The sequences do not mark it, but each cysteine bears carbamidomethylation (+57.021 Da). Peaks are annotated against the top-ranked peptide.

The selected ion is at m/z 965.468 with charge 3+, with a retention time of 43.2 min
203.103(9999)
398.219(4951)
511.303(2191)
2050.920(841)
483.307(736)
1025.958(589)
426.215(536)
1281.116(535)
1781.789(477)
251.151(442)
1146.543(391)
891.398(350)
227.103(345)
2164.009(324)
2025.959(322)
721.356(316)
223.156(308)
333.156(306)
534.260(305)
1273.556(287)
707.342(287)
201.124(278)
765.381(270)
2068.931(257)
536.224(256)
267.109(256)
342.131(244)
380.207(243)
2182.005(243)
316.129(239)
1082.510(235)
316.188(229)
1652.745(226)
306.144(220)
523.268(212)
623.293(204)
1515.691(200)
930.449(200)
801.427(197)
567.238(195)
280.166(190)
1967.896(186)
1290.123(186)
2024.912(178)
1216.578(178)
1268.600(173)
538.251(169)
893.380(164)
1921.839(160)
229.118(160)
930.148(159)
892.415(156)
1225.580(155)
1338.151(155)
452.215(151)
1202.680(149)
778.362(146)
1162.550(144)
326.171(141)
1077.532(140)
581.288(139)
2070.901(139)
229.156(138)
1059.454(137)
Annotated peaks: 203.103 y(2), 316.188 y(3), 398.219 b(3), 511.303 b(4), 1077.532 b(9), 2025.959 b(17), 1146.543 b(19)^2, 1290.123 b(21)^2, 380.207 b(3)-H2O, 581.288 b(10)-NH3^2, 1281.116 b(21)-H2O^2, 1338.151 b(22)-NH3^2, 483.307 a(4), 201.124 VE-CO internal, 223.156 HL-CO internal, 229.118 VE internal, 251.151 HL internal, 267.109 EH internal, 316.129 EW internal, 452.215 PPQE internal, 567.238 PPQED internal
Proposed peptide: IFHLPPQEDTYVEVDLEHEWTIPS, very likely, 90%
PTMs: none
Theoretical neutral mass: 2893.3810 Da
Intensity explained: 67%
Taxon: Homo sapiens
Neutral mass: 2893.382 Da
Specificity: one end was not made by the enzyme
Residues the ladder does not order: I1-H3, P5-D9, T10-E17, H18-E19, W20-T21, P23-S24

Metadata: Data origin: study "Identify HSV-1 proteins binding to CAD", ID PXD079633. Species: Homo sapiens. Sample details: strain: HEK293T; material: cell lysate; genotype: overexpression of Flag-tagged CAD; treatment: HSV-1 infection. Proteins were cut into peptides with trypsin. Recorded with HCD fragmentation (instrument: Q Exactive).